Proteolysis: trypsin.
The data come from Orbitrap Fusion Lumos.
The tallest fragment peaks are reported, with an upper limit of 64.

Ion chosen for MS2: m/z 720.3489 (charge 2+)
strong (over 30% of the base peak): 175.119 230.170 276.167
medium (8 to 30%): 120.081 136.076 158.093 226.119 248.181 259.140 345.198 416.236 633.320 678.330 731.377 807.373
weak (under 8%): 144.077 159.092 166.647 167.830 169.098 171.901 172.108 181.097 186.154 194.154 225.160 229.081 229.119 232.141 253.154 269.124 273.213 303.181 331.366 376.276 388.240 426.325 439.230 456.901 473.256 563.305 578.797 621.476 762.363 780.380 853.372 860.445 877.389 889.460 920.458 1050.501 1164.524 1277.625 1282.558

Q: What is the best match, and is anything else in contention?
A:
1. (tmt)-DAFDEIEDTR - 99%

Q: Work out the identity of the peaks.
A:
175.12  y1
276.17  y2
633.32  y5
762.36  y6
877.39  y7
345.20  b1
416.24  b2
563.31  b3
678.33  b4
807.37  b5
920.46  b6
1164.52  b8
158.09  y1-NH3
259.14  y2-NH3
388.24  a2
120.08  F immonium
230.17  whole tag

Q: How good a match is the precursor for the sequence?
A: The m/z should be 720.3462 in theory, so the error is +3.7 ppm.

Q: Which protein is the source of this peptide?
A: Beta-gamma crystallin domain containing 3 (Crybg3, A0A338P6N4), residues 1303 to 1312.